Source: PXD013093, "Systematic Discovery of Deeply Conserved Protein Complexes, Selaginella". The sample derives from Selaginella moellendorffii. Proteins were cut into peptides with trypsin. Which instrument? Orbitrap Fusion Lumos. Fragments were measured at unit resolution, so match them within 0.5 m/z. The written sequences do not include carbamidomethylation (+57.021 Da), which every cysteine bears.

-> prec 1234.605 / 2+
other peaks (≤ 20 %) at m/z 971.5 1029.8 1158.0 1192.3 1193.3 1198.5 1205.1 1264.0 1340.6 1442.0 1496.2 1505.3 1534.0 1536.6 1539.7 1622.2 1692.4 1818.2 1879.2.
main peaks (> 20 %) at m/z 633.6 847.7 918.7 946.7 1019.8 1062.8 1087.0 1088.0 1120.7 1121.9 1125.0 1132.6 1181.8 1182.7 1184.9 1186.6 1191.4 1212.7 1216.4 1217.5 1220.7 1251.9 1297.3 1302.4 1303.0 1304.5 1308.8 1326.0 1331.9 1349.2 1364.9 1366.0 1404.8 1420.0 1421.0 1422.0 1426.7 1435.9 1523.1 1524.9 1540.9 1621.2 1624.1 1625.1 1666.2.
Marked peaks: 633.6: y5; 847.7: y7; 918.7: y8; 1019.8: y9; 1120.7: y10; 1251.9: y11; 1364.9: y12; 1435.9: y13; 1523.1: y14; 1624.1: y15; 1879.2: y18; 946.7: b9; 1331.9: b13-NH3; 1534.0: b15-NH3; 1818.2: b18-H2O; 1121.9: y10 M+1; 1366.0: y12 M+1; 1625.1: y15 M+1
Peptide call: NAW[Dioxidation]SVAAITSAIMTTATIQDNEK 80% / something unlisted 20%